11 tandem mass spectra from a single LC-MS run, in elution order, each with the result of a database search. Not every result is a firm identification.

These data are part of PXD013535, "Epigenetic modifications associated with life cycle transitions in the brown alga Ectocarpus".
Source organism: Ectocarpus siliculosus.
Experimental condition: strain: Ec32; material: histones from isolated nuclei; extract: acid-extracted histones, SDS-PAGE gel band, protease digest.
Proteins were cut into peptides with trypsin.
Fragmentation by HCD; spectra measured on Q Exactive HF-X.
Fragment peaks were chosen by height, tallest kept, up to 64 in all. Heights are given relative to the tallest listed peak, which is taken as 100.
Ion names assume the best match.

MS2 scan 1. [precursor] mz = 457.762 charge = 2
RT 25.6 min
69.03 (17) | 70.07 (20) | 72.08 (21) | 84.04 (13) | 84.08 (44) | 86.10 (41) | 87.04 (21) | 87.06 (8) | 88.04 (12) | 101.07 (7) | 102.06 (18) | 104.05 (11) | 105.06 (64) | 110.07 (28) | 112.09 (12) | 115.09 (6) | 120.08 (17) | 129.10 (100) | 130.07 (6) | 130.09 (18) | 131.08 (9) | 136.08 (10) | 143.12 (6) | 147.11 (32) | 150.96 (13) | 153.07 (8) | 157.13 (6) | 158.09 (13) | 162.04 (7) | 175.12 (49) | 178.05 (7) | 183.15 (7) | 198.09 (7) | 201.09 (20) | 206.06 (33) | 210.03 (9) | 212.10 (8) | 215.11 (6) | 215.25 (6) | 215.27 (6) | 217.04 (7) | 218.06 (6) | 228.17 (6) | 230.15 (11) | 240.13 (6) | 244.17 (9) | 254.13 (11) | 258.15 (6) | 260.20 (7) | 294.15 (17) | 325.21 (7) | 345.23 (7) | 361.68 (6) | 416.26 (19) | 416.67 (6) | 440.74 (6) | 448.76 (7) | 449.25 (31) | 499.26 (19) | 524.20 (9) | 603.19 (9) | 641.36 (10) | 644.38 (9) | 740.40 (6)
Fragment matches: -
Hits: not identified

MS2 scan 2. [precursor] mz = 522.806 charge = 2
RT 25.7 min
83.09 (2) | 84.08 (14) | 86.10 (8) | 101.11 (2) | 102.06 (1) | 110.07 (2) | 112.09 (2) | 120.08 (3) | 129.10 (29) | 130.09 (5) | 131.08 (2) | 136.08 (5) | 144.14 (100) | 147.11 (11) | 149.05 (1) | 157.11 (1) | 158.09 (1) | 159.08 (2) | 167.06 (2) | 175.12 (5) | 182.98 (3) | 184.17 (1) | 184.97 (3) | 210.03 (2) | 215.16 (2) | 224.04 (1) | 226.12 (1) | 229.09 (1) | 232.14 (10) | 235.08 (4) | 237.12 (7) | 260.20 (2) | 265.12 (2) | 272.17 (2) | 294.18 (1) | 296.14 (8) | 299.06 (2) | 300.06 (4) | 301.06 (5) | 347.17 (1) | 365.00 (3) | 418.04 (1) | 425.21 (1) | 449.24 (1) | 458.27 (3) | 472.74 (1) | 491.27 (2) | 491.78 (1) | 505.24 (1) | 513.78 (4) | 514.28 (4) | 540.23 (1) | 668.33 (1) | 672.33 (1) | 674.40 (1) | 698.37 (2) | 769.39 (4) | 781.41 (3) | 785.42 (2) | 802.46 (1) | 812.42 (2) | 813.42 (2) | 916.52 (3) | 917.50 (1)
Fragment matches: 147.11 y1 +K, 260.20 y2 +L, 674.40 y6, 802.46 y7 +Q, 916.52 y8 +N, 672.33 b6, 785.42 b7 +L, 129.10 y1-H2O, 130.09 y1-NH3, 226.12 b2-NH3, 101.11 a1, 514.28 precursor-NH3++, 84.08 imm. K-NH3, 86.10 imm. L/I, 102.06 imm. E
Hits:
* KNQATELLK (strong)
Matched intensity: 28% | Source protein: 60S ribosomal protein L7a (Esi_0043_0040, D8LN40) | Residues: 81-89 | Peptide ends: one end was not made by the enzyme

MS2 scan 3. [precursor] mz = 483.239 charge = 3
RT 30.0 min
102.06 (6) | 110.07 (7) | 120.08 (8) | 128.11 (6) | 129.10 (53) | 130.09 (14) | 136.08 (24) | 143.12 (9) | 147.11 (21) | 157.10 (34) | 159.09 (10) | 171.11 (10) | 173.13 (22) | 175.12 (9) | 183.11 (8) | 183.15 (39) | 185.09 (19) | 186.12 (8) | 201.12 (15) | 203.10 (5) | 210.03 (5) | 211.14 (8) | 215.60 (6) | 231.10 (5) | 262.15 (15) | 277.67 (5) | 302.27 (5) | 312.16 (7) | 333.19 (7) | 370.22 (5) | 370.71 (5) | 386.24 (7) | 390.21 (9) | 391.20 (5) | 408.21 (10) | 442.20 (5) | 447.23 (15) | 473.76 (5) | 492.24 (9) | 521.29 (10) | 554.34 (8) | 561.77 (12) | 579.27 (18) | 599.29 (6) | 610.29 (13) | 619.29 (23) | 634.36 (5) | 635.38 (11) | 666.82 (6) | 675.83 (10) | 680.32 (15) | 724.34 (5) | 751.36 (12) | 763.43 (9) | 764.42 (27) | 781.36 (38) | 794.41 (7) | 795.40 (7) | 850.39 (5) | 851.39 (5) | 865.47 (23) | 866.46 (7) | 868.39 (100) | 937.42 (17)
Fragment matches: 175.12 y1 +R, 262.15 y2 +S, 391.20 y3 +E, 492.24 y4 +T, 579.27 y5 +S, 680.32 y6 +T, 751.36 y7 +A, 937.42 y9 +GE, 561.77 y11++ +GK, 619.29 y12++ +D, 675.83 y13++ +I, 211.14 b2 +PI, 666.82 y13-H2O++, 183.15 a2, 102.06 imm. E
Hits:
* PIDGKGEATSTESR (very strong)
Matched intensity: 24% | Source protein: ATP synthase subunit alpha, chloroplastic (atpA, D1J797) | Residues: 113-126 | Peptide ends: one end was not made by the enzyme

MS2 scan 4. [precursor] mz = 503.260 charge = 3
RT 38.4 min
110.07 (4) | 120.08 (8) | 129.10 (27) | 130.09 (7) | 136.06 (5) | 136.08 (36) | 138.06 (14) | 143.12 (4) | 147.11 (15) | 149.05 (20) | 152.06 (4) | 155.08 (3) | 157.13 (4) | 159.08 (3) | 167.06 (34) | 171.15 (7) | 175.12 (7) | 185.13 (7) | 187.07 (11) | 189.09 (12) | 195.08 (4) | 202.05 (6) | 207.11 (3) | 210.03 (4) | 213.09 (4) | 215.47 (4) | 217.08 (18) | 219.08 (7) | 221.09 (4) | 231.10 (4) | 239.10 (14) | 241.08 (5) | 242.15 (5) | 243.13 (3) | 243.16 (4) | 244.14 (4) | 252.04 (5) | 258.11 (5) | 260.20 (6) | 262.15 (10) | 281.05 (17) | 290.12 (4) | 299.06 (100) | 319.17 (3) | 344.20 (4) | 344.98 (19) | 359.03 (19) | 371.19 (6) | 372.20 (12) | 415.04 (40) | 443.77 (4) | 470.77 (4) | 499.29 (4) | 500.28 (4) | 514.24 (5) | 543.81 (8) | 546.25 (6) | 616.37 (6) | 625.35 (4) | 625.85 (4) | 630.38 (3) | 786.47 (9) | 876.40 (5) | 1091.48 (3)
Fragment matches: 147.11 y1 +K, 260.20 y2 +I, 630.38 y5 +LQE, 443.77 y7++ +KQ, 543.81 y9++ +AE, 625.35 y10++ +Y, 129.10 y1-H2O, 130.09 y1-NH3, 499.29 y4-H2O, 500.28 y4-NH3, 241.08 b2-H2O, 231.10 a2, 136.08 imm. Y, 625.85 y10++ isotope
Hits:
* EEYAEKQLQEIK (strong)
Matched intensity: 21% | Source protein: Light harvesting complex protein (LHCP31, D7FUR2) | Residues: 198-209 | Peptide ends: one end was not made by the enzyme

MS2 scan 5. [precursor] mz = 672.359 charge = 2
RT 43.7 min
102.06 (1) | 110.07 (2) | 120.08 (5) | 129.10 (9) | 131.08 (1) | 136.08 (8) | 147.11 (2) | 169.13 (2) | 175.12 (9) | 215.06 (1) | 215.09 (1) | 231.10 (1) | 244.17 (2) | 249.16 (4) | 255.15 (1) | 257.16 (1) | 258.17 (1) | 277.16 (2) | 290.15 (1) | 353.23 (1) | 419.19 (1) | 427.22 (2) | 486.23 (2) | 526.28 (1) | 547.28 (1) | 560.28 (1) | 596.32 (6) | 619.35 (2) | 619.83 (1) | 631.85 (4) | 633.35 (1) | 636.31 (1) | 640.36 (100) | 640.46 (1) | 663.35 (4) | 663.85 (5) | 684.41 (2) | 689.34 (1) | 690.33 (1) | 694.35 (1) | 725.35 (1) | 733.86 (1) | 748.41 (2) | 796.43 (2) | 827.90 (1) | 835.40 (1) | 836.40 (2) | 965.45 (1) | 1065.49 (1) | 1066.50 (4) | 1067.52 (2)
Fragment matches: 175.12 y1 +R, 748.41 y6, 353.23 b3 +PVR, 596.32 b6 +AGD, 725.35 b7 +E, 486.23 b9++ +VM[Oxidation], 257.16 y2-NH3, 684.41 y6-CH4SO, 290.15 b6-NH3++, 169.13 a2, 640.36 precursor-CH4SO++, 663.35 precursor-H2O++, 663.85 precursor-NH3++, 102.06 imm. E
Hits:
* PVRAGDEVM[Oxidation]VVR (moderate)

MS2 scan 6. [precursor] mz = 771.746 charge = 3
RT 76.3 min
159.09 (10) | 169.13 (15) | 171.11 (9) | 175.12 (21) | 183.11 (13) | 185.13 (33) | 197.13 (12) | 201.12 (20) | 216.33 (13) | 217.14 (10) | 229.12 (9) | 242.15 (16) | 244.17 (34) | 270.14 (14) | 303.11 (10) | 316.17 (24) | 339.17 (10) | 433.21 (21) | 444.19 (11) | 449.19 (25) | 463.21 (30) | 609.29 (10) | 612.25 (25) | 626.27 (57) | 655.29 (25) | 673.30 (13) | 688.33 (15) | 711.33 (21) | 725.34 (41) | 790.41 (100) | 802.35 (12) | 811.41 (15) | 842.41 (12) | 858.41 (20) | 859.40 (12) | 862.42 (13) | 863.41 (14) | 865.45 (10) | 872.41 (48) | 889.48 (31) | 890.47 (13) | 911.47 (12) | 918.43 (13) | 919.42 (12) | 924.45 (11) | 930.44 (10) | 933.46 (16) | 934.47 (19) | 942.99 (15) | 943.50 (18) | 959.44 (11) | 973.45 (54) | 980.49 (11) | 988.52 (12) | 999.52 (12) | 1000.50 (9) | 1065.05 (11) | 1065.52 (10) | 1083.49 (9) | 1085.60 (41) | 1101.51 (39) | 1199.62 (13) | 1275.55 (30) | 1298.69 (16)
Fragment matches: 433.21 y4, 865.45 y7 +YRL, 942.99 y17++, 999.52 y18++ +L, 1065.05 y19++ +M, 185.13 b2 +IA, 316.17 b3 +M, 934.47 y17-NH3++
Hits:
* IAMLAVAGHLTQQNYRLPGM[Oxidation]L (very weak)

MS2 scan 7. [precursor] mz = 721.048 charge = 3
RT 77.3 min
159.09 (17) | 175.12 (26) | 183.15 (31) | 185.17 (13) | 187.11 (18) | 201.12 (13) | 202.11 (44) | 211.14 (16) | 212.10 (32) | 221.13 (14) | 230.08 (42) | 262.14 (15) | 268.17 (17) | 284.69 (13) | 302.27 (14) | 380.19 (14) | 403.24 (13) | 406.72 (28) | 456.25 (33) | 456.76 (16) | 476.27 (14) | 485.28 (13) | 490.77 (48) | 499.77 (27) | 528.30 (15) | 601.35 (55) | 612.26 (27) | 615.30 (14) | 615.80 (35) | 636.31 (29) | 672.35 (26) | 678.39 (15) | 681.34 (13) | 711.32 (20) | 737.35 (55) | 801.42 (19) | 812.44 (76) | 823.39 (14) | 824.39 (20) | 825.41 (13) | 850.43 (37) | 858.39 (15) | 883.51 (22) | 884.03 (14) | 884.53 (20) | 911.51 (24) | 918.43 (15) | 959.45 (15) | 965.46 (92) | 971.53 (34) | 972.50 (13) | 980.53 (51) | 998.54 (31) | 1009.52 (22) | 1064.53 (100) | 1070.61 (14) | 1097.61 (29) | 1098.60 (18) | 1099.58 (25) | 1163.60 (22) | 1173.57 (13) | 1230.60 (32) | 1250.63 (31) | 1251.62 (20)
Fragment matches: 262.14 y2 +DK, 476.27 y4 +TL, 636.31 y5 +C[Carbamidomethyl], 737.35 y6 +T, 850.43 y7 +L, 965.46 y8 +D, 1064.53 y9 +V, 1163.60 y10 +V, 1250.63 y11 +S, 403.24 b3 +FRV, 601.35 b5 +PT, 812.44 b7 +PN, 406.72 b7++, 911.51 b8 +V, 456.25 b8++, 998.54 b9 +S, 499.77 b9++, 1097.61 b10 +V, 980.53 b9-H2O, 490.77 b9-H2O++, 883.51 a8, 187.11 internal VS, 212.10 internal PN
Hits:
* FRVPTPNVSVVDLTC[Carbamidomethyl]TLDK (very strong)
Matched intensity: 52% | Source protein: Glyceraldehyde-3-phosphate dehydrogenase (GAP, D7FSU9) | Residues: 275-293 | Peptide ends: one end was not made by the enzyme

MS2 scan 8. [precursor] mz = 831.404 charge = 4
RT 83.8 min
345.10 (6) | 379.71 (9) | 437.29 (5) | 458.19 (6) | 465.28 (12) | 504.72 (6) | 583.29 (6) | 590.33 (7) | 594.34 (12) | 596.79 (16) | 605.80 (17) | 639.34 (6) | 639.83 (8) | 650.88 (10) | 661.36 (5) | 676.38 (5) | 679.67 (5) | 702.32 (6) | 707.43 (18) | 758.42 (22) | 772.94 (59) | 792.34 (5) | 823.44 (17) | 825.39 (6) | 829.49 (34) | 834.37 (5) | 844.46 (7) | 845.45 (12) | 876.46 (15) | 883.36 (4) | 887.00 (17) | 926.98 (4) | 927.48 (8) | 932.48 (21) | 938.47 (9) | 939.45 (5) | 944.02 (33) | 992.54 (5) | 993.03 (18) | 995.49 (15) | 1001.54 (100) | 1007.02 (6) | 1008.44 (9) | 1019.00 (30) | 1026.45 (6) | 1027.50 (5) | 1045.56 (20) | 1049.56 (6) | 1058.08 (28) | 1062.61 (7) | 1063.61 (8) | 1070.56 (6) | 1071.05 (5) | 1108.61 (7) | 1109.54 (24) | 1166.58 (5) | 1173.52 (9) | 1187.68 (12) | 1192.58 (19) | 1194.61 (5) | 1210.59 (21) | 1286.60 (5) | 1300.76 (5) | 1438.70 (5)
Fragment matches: 1019.00 y18++, 679.67 y18+++, 1192.58 y21++ +SFL, 792.34 b7, 1026.45 b9 +FS, 1173.52 b10 +F, 1286.60 b11 +L, 1008.44 b9-H2O, 504.72 b9-H2O++
Hits:
* M[Oxidation]RVTQGCFSFLPDLSDDQIKQQVAYAMSK (weak)

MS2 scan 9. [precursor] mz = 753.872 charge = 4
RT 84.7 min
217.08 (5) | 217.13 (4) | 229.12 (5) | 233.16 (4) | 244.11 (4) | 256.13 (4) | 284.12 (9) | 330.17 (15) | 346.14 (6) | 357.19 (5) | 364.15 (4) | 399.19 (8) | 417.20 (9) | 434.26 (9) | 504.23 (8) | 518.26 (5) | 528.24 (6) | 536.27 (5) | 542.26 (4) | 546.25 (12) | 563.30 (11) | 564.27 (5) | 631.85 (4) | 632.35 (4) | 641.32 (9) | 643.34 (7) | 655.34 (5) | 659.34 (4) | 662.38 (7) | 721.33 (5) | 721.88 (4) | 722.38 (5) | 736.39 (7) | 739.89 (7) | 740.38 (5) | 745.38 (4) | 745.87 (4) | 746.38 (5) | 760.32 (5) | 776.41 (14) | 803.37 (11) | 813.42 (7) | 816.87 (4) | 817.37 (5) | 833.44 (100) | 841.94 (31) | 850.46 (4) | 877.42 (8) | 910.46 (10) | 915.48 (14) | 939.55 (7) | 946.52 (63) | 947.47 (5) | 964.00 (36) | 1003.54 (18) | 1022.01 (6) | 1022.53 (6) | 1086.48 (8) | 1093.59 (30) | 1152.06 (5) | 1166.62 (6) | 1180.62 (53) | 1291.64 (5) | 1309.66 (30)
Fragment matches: 631.85 y10++, 739.89 y12++ +SE, 813.42 y13++ +F, 841.94 y14++ +G, 915.48 y15++ +F, 964.00 y16++ +P, 1152.06 y19++ +NFD, 910.46 y23+++, 284.12 b3 +GPE, 1086.48 b10, 256.13 a3, 346.14 internal FSE-H2O, 364.15 internal FSE
Hits:
* GPEPNSKNFDPFGFSEARPENLLFFR (strong)
Matched intensity: 20% | Source protein: Light harvesting complex protein (LHCP30, D7FQJ9) | Residues: 49-74 | Peptide ends: one end was not made by the enzyme

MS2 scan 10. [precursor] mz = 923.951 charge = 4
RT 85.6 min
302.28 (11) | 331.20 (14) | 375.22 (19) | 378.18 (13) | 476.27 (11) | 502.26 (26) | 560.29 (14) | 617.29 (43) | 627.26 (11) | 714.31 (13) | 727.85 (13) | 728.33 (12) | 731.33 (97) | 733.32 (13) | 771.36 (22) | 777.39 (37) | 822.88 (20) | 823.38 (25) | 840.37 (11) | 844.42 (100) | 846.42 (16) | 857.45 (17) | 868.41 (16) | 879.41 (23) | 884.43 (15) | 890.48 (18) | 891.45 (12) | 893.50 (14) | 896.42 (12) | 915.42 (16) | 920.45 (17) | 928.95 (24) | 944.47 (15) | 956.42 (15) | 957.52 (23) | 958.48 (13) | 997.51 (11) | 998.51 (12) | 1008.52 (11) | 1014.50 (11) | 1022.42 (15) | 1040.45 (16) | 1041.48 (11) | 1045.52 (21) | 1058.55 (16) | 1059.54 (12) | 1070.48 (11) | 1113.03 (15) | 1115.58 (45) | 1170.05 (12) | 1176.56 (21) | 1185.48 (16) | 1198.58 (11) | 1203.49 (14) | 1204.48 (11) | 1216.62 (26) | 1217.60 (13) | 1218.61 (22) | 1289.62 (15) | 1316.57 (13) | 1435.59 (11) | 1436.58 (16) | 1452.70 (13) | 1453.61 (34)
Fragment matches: 727.85 y14++, 822.88 y16++ +CS, 879.41 y17++ +I, 928.95 y18++ +V, 771.36 b7, 884.43 b8 +L, 997.51 b9 +I, 920.45 y18-NH3++, 1176.56 y23-H2O++, 1452.70 y28-H2O++, 823.38 y16++ isotope, 998.51 b9 isotope
Hits:
* TTNDPIELINDPDVEAVVICSPTDQHAGQIM[Oxidation]AAAK (weak)

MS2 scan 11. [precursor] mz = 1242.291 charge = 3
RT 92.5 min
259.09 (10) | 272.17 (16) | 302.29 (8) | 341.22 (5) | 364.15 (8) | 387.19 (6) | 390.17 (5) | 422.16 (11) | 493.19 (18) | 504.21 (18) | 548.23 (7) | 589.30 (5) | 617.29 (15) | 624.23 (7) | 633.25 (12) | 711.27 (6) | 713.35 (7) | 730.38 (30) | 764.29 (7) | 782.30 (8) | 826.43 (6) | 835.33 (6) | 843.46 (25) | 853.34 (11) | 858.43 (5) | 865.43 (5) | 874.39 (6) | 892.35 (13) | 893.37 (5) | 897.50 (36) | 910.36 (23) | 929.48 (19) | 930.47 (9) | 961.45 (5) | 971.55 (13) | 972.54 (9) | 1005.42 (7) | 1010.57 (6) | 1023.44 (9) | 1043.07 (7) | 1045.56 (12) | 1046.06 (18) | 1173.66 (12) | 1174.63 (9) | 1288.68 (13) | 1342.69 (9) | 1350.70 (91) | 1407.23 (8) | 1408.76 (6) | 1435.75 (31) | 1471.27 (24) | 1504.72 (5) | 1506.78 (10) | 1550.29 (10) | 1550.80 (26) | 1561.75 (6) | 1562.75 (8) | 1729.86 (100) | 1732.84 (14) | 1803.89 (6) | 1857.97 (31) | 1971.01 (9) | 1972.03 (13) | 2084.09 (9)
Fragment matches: 272.17 y2 +PR, 897.50 y9, 1010.57 y10 +L, 1173.66 y11 +Y, 1288.68 y12 +D, 1561.75 y15 +GTD, 1729.86 y17 +PA, 865.43 y17++, 1857.97 y18 +K, 929.48 y18++, 1971.01 y19 +I, 2084.09 y20 +L, 1350.70 y25++, 1407.23 y26++ +I, 1435.75 y27++ +G, 1471.27 y28++ +A, 1506.78 y29++ +A, 1550.29 y30++ +S, 364.15 b3 +AYE, 493.19 b4 +E, 624.23 b5 +M, 711.27 b6 +S, 782.30 b7 +A, 853.34 b8 +A, 910.36 b9 +G, 1023.44 b10 +I, 764.29 b7-H2O, 835.33 b8-H2O, 892.35 b9-H2O, 1005.42 b10-H2O, 259.09 internal EE, 341.22 internal NIL, 422.16 internal YEE, 504.21 internal PEYN, 617.29 internal PEYNI, 730.38 internal PEYNIL, 1550.80 y30++ isotope, 1562.75 y15 isotope
Hits:
* AYEEMSAAGIPEYNILIKPAGTDDYLPAGVMAVPR picked at isotope +2 (very strong)
Matched intensity: 75% | Source protein: Uncharacterized protein (Esi_0032_0127, D7FX62) | Residues: 77-111